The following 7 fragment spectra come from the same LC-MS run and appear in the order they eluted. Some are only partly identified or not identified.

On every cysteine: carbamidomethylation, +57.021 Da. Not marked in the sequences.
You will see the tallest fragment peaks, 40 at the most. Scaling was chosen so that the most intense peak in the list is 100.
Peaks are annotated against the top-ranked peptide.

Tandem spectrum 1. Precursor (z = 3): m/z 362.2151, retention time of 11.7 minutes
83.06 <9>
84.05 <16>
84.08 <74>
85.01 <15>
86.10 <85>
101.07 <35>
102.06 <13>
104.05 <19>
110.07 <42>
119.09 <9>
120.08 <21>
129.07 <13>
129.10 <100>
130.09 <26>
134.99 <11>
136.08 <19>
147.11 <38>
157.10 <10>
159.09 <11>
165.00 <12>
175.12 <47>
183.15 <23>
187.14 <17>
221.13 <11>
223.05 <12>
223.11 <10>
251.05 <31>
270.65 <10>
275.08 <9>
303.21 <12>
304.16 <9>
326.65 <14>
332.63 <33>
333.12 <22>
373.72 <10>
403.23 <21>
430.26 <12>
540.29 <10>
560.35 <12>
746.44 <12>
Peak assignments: 175.12 = y1, 303.21 = y2, 560.35 = y4, 746.44 = y5, 373.72 = y5^2, 430.26 = y6^2, 129.07 = b2, 101.07 = a2, 84.05 = imm E-H2O, 84.08 = imm K-NH3, 86.10 = imm L/I, 102.06 = imm E, 159.09 = imm W
Interpretation: GAPLWKEKR 99%

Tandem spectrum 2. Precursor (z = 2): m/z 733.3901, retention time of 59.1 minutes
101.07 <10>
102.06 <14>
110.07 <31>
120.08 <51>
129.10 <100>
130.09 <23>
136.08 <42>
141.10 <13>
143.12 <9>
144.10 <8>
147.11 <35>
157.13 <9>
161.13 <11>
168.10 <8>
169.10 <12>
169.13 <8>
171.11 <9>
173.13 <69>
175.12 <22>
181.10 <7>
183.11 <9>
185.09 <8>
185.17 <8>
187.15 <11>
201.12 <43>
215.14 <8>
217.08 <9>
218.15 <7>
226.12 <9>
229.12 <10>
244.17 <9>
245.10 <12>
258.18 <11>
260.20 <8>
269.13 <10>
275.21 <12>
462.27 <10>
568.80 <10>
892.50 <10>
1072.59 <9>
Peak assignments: 147.11 = y1, 275.21 = y2, 568.80 = y9^2, 201.12 = b2, 129.10 = y1-H2O, 130.09 = y1-NH3, 258.18 = y2-NH3, 183.11 = b2-H2O, 173.13 = a2, 102.06 = imm E, 120.08 = imm F
Interpretation: SIEPM(+15.99)FLEIDKK 90%

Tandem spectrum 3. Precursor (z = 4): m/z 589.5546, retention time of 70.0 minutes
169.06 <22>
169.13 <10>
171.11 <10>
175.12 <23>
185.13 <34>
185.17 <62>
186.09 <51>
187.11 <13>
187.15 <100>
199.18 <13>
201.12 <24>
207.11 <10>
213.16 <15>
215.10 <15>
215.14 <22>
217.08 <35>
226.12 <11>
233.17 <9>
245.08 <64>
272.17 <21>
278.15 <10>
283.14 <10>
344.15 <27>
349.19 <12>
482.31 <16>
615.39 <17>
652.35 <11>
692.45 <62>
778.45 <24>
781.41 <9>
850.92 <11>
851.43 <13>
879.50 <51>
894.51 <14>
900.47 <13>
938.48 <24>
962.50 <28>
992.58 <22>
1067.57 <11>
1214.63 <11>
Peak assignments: 278.15 = y2, 349.19 = y3, 652.35 = y6, 781.41 = y7, 1067.57 = y10, 1214.63 = y11, 850.92 = y15^2, 900.47 = y16^2, 213.16 = b2, 185.17 = a2, 851.43 = y15^2 13C
Interpretation: IVDEVVDENKFTGKEFGVAMK 90%

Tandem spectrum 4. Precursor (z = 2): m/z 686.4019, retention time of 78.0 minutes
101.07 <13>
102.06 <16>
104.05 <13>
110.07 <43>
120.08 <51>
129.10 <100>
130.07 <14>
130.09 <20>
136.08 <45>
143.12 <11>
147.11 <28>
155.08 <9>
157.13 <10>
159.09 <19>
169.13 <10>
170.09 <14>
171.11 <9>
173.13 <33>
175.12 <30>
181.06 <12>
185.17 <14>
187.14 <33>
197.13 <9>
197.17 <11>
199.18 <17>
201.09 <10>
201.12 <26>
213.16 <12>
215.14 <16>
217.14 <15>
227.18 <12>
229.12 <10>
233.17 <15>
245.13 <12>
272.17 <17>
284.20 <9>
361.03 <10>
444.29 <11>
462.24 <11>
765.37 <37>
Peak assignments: 147.11 = y1, 462.24 = y3, 129.10 = y1-H2O, 130.09 = y1-NH3, 102.06 = imm E, 159.09 = imm W
Interpretation: KLLLELAEWEK 60%

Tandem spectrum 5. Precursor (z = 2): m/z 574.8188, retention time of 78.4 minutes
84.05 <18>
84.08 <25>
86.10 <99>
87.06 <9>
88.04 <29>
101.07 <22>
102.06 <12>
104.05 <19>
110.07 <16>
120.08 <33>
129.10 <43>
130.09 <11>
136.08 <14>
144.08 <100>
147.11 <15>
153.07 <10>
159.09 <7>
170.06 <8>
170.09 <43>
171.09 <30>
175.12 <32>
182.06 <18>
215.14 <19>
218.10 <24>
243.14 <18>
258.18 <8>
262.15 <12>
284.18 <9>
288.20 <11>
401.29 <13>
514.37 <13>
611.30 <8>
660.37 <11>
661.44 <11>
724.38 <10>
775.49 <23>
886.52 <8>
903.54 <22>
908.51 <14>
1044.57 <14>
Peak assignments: 175.12 = y1, 288.20 = y2, 401.29 = y3, 514.37 = y4, 661.44 = y5, 775.49 = y6, 903.54 = y7, 886.52 = y7-NH3, 87.06 = a1, 218.10 = a2, 84.05 = imm Q-NH3, 86.10 = imm L/I, 101.07 = imm Q, 104.05 = imm M, 120.08 = imm F
Interpretation: NMQNFLLLR 99%

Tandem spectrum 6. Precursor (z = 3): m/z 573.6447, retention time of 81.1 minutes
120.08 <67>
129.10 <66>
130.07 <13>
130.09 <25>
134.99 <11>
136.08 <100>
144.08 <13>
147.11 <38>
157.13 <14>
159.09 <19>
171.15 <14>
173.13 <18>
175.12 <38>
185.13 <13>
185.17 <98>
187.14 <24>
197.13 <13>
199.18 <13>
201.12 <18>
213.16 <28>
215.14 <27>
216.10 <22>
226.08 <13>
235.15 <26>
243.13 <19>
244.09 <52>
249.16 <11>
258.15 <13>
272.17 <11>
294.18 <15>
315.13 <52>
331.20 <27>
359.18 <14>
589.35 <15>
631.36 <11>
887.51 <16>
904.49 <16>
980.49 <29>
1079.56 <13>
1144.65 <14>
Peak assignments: 147.11 = y1, 294.18 = y2, 631.36 = y5, 980.49 = y8, 1079.56 = y9, 213.16 = b2, 129.10 = y1-H2O, 130.09 = y1-NH3, 185.17 = a2, 315.13 = internal-NEA, 120.08 = imm F, 136.08 = imm Y
Interpretation: LVNEALVGEYHSIFK 90%

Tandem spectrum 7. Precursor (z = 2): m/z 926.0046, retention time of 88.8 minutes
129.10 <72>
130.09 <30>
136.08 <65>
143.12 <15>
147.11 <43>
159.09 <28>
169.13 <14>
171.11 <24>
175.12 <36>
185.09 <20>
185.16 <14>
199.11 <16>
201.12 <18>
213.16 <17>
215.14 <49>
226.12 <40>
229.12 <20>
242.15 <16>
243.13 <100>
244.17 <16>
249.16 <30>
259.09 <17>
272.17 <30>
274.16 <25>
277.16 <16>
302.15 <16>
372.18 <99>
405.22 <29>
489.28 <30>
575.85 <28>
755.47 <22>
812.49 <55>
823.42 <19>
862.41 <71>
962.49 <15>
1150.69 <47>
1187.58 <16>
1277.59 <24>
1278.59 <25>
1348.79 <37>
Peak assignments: 147.11 = y1, 755.47 = y7, 812.49 = y8, 1150.69 = y11, 575.85 = y11^2, 1348.79 = y13, 243.13 = b2, 372.18 = b3, 129.10 = y1-H2O, 130.09 = y1-NH3, 215.14 = a2
Interpretation: IEEMPTPQIGPGELLVK 90%

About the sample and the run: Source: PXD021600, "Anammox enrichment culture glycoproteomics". Organisms in this study: Candidatus Kuenenia stuttgartensis and Candidatus Brocadia sapporoensis. Experimental condition: material: enrichment culture biomass. Cleavage enzyme: trypsin. MS instrument: Q Exactive | fragmentation: HCD.